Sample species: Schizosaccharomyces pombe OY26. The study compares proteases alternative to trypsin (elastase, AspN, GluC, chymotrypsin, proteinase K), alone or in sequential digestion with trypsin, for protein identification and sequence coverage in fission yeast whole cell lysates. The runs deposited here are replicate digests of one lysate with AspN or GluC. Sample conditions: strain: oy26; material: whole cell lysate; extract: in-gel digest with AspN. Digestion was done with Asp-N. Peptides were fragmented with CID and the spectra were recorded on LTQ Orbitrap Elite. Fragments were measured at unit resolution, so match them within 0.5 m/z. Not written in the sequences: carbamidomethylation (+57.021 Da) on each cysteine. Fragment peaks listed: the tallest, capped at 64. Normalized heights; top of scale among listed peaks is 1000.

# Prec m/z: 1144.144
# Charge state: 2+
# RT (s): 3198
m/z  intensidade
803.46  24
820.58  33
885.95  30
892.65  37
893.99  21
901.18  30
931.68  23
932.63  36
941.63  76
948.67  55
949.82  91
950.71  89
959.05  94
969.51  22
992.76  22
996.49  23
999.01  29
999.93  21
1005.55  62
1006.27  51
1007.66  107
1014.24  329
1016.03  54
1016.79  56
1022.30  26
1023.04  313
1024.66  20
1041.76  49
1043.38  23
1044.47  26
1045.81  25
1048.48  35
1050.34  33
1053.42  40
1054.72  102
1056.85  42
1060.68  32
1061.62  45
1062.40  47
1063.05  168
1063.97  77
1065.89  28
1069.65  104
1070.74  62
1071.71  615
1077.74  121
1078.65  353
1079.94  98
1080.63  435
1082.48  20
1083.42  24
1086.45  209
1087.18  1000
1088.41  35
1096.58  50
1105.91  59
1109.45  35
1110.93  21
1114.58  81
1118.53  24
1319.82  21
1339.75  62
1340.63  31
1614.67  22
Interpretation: DSRLVNHFIQEFKRKNKK (confidence 0.90)
Elemental formula: C102H167N33O27; Monoisotopic mass: 2286.2709 Da; Source protein: Probable heat shock protein ssa2 (ssa2, O59855); Protein positions: 232-249; Neutral mass: 2286.273 Da; Residues the ladder does not order: D1-F8, F12-K18
Annotation: 931.68 -> y7-NH3, 941.63 -> a8, 948.67 -> y7, 969.51 -> b8, 1054.72 -> a9, 1060.68 -> y8-NH3, 1077.74 -> y8, 1082.48 -> b9, 1339.75 -> b11, 1340.63 -> b11 M+1